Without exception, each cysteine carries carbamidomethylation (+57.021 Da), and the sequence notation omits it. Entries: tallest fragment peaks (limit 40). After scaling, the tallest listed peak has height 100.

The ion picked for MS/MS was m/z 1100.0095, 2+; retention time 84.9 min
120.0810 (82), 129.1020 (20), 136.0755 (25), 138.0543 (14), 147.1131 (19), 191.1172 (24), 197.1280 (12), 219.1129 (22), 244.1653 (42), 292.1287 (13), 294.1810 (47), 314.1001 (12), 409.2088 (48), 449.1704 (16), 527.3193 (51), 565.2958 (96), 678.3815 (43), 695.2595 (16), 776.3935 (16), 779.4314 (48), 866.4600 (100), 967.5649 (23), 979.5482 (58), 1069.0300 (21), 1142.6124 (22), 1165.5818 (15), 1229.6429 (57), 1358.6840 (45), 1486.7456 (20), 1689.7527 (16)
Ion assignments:
| m/z | ion |
|---|---|
| 120.0810 | imm. F |
| 129.1020 | y1-H2O |
| 136.0755 | imm. Y |
| 147.1131 | y1 |
| 191.1172 | a2 |
| 219.1129 | b2 |
| 292.1287 | internal YQ |
| 294.1810 | y2 |
| 409.2088 | y3 |
| 449.1704 | b4 |
| 565.2958 | y5 |
| 678.3815 | y6 |
| 779.4314 | y7 |
| 866.4600 | y8 |
| 979.5482 | y9 |
| 1142.6124 | y10 |
| 1229.6429 | y11 |
| 1358.6840 | y12 |
| 1486.7456 | y13 |
Top hit: FADDTYQESYISTIGVDFK, almost certain
PTMs: none | Molecular formula: C100H143N21O35 | Calculated monoisotopic mass: 2198.0055 Da | Matched intensity: 77% | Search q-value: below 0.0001 | Protein's organism: Solanum lycopersicum | Order taken from the database: F1-A2, T5-Y6, G15-V16

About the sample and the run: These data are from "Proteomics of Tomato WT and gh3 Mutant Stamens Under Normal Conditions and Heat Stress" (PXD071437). Sample organism: Solanum lycopersicum. Experimental condition: strain: Micro-Tom; material: stamens from 10 mm floral buds. Proteins were subjected to digestion with trypsin. Spectrometer: Q Exactive.